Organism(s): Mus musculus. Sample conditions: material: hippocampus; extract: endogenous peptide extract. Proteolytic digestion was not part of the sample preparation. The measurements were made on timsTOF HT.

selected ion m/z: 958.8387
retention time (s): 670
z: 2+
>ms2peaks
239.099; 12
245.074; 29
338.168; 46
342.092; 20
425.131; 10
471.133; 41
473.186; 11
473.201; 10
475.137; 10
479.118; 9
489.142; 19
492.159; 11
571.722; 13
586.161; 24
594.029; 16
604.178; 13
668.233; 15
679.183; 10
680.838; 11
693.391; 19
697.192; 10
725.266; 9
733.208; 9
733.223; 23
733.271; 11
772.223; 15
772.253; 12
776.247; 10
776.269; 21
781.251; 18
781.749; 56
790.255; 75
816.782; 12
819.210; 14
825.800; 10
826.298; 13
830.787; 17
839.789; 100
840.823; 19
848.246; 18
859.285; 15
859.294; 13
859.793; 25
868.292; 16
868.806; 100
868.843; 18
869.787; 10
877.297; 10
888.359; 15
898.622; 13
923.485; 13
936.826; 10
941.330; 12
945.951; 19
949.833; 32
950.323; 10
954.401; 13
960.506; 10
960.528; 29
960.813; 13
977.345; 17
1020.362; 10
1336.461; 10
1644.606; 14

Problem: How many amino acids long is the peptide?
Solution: 16 residues in total.

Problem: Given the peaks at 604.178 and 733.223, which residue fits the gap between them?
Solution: A gap of 129.045 fits glutamate (E), residue mass 129.043.

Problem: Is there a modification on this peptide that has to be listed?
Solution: Nope.

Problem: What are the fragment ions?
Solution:
239.099  y(2) +GY
338.168  y(3) +V
954.401  y(8)
245.074  b(2) +ED
489.142  b(4) +DE
604.178  b(5) +D
733.223  b(6) +E
848.246  b(7) +D
668.233  b(11)^2
790.255  b(13)^2 +DE
839.789  b(14)^2 +V
868.292  b(15)^2 +G
342.092  b(3)-H2O
471.133  b(4)-H2O
586.161  b(5)-H2O
781.251  b(13)-H2O^2
781.749  b(13)-NH3^2
830.787  b(14)-H2O^2
859.294  b(15)-H2O^2
859.793  b(15)-NH3^2
949.833  p-H2O^2
950.323  p-NH3^2
473.186  internal EDEV

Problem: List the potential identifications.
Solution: EDDEDEDDDKEDEVGY [99%]

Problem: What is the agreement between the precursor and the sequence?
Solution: Using the theoretical m/z of 958.8374, one obtains an error of +1.3 ppm.

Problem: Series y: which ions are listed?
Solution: y2, y3 and y8.

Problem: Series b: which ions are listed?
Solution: b2, b4, b5, b6, b7, b11, b13, b14 and b15.